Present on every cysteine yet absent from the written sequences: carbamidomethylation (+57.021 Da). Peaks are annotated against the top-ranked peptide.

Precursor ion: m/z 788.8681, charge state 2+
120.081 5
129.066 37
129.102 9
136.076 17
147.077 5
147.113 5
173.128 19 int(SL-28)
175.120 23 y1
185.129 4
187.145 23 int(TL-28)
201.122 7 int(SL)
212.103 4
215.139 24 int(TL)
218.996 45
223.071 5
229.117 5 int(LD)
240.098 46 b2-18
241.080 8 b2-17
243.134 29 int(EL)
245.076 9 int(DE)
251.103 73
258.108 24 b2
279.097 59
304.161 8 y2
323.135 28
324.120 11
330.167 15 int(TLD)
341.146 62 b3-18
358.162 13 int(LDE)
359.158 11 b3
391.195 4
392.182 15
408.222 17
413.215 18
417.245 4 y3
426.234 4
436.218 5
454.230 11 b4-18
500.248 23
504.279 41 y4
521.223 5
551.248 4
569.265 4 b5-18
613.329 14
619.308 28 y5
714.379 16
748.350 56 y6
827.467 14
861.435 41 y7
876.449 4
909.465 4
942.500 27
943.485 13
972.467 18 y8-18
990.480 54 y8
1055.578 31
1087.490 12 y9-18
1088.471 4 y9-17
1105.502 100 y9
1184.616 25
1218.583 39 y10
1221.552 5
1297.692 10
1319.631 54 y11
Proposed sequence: EQTLDELEDSLER
Confidence in the match: very strong, 99%
Chemical formula: C64H105N17O29
Precursor error: -3.0 ppm
Bonds covered: 11 of 12
Order not fixed by the main ion series: E1-Q2

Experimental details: The material is from Drosophila melanogaster. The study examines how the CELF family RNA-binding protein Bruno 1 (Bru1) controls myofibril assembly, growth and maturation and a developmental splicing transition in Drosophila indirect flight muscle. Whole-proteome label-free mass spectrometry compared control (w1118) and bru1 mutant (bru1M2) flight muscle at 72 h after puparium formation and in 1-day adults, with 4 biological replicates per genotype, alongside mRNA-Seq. Protease used: trypsin. The measurements used Q Exactive HF as the mass spectrometer and HCD for fragmentation.